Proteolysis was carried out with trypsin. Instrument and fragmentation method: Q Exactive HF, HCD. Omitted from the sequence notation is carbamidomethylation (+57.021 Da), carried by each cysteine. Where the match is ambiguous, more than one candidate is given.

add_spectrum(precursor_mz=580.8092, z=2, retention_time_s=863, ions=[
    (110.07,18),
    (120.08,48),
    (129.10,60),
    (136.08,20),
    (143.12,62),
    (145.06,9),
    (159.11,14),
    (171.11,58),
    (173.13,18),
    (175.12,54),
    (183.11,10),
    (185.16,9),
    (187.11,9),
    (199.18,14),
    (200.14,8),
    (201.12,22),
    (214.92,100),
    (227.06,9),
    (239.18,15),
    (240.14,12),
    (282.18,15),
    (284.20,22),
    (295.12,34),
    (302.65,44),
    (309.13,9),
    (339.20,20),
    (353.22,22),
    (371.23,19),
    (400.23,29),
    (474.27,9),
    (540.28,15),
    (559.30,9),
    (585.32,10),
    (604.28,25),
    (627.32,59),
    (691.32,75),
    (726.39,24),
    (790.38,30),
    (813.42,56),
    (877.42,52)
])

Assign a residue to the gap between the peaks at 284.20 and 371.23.
The match is serine (S): gap 87.03, residue mass 87.03.

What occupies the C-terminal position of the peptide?
Residue: arginine (R).

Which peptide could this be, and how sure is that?
GLLSVSGM[Oxidation]PQR
Confidence: firm, 99%

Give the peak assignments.
143.12 is a2; 171.11 is b2; 175.12 is y1; 284.20 is b3; 353.22 is b4-H2O; 371.23 is b4; 400.23 is y3; 604.28 is y5; 627.32 is y6-CH4SO; 691.32 is y6; 726.39 is y7-CH4SO; 790.38 is y7; 813.42 is y8-CH4SO; 877.42 is y8

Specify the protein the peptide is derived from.
CobW C-terminal domain-containing protein (LOC100836558, I1IDJ6), residues 379 to 389.

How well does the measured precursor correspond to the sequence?
m/z calculated: 580.8082. Resulting error: +1.6 ppm.

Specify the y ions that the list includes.
y1, y3, y5, y6, y7 and y8.

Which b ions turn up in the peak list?
b2, b3 and b4.